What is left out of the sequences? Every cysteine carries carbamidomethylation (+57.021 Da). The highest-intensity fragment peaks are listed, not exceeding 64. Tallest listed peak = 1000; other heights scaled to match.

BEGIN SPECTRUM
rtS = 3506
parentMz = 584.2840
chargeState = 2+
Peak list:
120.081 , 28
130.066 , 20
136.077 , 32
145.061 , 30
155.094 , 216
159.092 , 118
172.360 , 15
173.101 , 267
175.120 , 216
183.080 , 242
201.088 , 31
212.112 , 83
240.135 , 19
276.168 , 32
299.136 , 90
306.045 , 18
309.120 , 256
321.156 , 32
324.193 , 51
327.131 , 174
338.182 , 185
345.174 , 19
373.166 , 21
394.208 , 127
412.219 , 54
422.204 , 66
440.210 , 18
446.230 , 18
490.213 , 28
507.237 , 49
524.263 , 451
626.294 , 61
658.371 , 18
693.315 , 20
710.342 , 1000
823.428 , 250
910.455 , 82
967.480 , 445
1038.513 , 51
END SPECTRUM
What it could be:
* EAGSIWWYR [firm, 99%]
Modified residues: none | Formula: C56H74N14O14 | Theoretical neutral mass: 1166.5509 Da | Protein: Smp-30/Cgr1 family protein, hypothetical (BruAb1_2105, Q57AD2) | Location: 125-133 | Taxon: Brucella abortus | Residues the ladder does not order: none
Peaks accounted for: imm(Y) at 136.08, internal GS at 145.06, imm(W) at 159.09, y(1) at 175.12, b(2)-H2O at 183.08, b(2) at 201.09, y(2)-NH3 at 321.16, b(4)-H2O at 327.13, y(2) at 338.18, internal WW-CO at 345.17, internal WW at 373.17, y(5) 2+ at 412.22, b(5)-H2O at 440.21, y(3)-NH3 at 507.24, y(3) at 524.26, b(6)-H2O at 626.29, y(4)-NH3 at 693.32, y(4) at 710.34, y(5) at 823.43, y(6) at 910.46, y(7) at 967.48, y(8) at 1038.51

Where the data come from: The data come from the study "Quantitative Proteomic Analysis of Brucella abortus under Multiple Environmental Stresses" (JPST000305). The sample is from Brucella abortus. Recorded for this sample: strain: 104-M; material: cells. Cleaved with trypsin. The instrument in this experiment was Q Exactive.